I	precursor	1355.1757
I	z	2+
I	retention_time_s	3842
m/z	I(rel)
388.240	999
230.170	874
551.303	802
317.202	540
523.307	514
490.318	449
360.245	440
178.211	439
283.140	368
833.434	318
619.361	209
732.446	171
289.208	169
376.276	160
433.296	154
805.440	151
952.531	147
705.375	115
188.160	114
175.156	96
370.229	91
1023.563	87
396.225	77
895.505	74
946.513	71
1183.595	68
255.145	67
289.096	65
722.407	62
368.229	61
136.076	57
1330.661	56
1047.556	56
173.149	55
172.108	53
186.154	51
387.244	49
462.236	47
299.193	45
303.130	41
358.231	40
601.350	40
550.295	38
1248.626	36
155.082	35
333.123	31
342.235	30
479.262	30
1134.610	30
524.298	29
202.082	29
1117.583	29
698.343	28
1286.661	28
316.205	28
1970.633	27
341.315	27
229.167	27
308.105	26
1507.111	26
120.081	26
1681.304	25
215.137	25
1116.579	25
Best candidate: [TMT6plex]-SAYPGQITSNMFC[Carbamidomethyl]AGYLEGGK[TMT6plex]
Assignment confidence: 99%
Molecular formula: C114[13C]8H187N27[15N]2O36S2
Calculated mass: 2708.3344 Da
Share of listed intensity explained: 83%
Organism: Bos taurus
Stretches of unproven order: P4-G5
Peaks accounted for:
* 376.28 = y1+
* 433.30 = y2+
* 490.32 = y3+
* 619.36 = y4+
* 732.45 = y5+
* 895.51 = y6+
* 952.53 = y7+
* 1023.56 = y8+
* 1183.60 = y9+
* 1330.66 = y10+
* 317.20 = b1+
* 388.24 = b2+
* 551.30 = b3+
* 705.38 = b5+
* 833.43 = b6+
* 946.51 = b7+
* 1047.56 = b8+
* 1134.61 = b9+
* 1248.63 = b10+
* 601.35 = y4-H2O+
* 370.23 = b2-H2O+
* 1116.58 = b9-H2O+
* 1117.58 = b9-NH3+
* 289.21 = a1+
* 360.25 = a2+
* 523.31 = a3+
* 805.44 = a6+
* 155.08 = int(PG)
* 202.08 = int(SN)
* 215.14 = int(IT)
* 283.14 = int(PGQ)
* 289.10 = int(C[Carbamidomethyl]AG)
* 303.13 = int(TSN)
* 308.11 = int(FC[Carbamidomethyl])
* 333.12 = int(SNM)
* 396.23 = int(PGQI)
* 120.08 = F immonium
* 136.08 = Y immonium
* 230.17 = intact tag

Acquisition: Organism(s): Mus musculus. Experimental condition: run type: fraction series; material: soleus muscle. Proteins were digested with trypsin. Tandem mass spectra were obtained on LTQ Orbitrap Elite by means of HCD fragmentation.